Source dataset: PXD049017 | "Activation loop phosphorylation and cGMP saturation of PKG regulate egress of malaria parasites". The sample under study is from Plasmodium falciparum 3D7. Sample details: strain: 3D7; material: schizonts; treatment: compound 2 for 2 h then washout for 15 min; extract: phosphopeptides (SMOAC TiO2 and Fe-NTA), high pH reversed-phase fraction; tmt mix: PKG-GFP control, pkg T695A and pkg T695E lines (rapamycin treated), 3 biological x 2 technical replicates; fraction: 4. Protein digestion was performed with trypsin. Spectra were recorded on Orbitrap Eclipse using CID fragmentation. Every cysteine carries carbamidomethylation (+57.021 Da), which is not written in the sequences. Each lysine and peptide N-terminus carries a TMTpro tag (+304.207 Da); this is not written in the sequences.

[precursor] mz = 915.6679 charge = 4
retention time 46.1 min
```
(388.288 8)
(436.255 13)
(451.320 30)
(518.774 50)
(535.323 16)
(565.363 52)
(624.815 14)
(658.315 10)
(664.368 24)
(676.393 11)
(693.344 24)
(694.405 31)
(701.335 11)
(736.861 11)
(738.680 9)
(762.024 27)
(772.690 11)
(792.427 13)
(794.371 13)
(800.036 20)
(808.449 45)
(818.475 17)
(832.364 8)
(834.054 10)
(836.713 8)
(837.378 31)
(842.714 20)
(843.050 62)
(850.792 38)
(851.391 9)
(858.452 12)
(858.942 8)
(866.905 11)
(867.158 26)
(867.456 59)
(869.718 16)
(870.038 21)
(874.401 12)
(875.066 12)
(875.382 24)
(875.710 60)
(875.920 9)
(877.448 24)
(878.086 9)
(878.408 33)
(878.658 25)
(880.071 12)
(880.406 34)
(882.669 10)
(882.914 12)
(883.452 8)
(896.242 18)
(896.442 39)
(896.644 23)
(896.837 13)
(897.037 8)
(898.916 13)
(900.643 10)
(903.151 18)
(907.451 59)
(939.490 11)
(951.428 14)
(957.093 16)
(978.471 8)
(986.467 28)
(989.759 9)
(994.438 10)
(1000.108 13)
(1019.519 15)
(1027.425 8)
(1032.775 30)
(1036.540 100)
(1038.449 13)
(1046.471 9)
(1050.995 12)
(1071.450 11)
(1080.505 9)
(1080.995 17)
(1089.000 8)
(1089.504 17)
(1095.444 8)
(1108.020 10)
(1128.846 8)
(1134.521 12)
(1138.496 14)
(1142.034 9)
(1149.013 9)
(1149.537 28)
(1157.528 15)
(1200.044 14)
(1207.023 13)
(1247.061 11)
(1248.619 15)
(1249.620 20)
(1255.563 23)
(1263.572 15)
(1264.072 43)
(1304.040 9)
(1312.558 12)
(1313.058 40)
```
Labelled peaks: y1 = 451.320 | y2 = 565.363 | y3 = 694.405 | y4 = 808.449 | y5 = 939.490 | y6 = 1036.540 | y6^2 = 518.774 | y19^3 = 875.710 | b1 = 436.255 | b2 = 535.323 | b3 = 664.368 | b4 = 792.427 | b5 = 907.451 | b9 = 1248.619 | b10^2 = 693.344 | b11^2 = 736.861 | b15^2 = 986.467 | b17^3 = 738.680 | b19^3 = 832.364 | b20^2 = 1312.558 | b20^3 = 875.382 | y3-H2O = 676.393 | y6-NH3 = 1019.519 | y16-H3PO4^2 = 1089.000 | y17-H3PO4^2 = 1157.528 | b18-H3PO4^2 = 1142.034 | b20-H3PO4^2 = 1263.572 | b20-NH3^2 = 1304.040 | y16-H3PO4^2 M+1 = 1089.504 | b9 M+1 = 1249.620 | b20-H3PO4^2 M+1 = 1264.072
Possible peptides: {"MVEQDAGNVHSNNRDQNS(ph)NEPMNENK": "confident, 98%"}
Elemental formula: C131[13C]14H234N43[15N]4O57PS2 | Mass error: +1.0 ppm | Intensity explained: 41% | From protein: Uncharacterized protein (PF3D7_1014900, Q8IJP6) | Position in protein: 281-306 | Species: Plasmodium falciparum | Observed mass: 3658.642 Da | Order not fixed by the main ion series: A6-G7, N8-V9, N12-D15, Q16-N17, S18-N19